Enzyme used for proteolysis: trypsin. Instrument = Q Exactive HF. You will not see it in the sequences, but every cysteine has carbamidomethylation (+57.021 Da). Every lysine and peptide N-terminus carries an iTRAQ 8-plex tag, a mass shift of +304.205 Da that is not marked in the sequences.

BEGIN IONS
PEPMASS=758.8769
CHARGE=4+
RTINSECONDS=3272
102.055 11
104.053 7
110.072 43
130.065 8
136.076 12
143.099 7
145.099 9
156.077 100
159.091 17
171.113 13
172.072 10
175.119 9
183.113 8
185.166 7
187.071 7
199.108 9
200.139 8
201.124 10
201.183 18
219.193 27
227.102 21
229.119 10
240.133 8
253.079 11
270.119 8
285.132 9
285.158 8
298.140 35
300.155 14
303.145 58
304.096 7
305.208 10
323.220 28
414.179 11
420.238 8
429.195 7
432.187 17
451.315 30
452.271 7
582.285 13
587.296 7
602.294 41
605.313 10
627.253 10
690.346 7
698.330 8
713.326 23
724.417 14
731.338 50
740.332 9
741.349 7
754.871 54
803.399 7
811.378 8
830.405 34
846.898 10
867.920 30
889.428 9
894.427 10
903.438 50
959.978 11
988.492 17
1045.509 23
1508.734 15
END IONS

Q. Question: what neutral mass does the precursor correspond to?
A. 3031.478 Da = 4 × (m/z − 1.00728).

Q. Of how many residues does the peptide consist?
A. The peptide is 24 residues long.

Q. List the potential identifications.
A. ICDTHLTSFEPEALGNLVEGLEFH
Match probability: 99%

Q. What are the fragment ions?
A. 102.055 imm(E); 110.072 imm(H); 156.077 y1; 171.113 int. LG; 172.072 int. GN; 187.071 int. EG; 199.108 int. EP-28; 201.124 int. VE-28; 227.102 int. EP; 229.119 int. VE; 285.132 y2-18; 285.158 int. LGN; 298.140 int. PEA; 300.155 int. EGL; 303.145 y2; 414.179 y3-18; 429.195 int. EGLE; 432.187 y3; 582.285 int. PEALGN; 602.294 y5; 605.313 y11-18^2; 690.346 b9^2; 713.326 y6-18; 731.338 y6; 754.871 b10^2; 803.399 b11^2; 830.405 y7; 867.920 b12^2; 894.427 b13-18^2; 903.438 b13^2; 959.978 b14^2; 988.492 b15^2; 1045.509 b16^2; 1508.734 b10

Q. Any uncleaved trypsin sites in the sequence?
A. No.

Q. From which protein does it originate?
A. CaMKII isoform E (C7M84_002155, A0A423TRR1), residues 93 to 116.

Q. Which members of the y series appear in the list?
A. y1, y2, y3, y5, y6 and y7.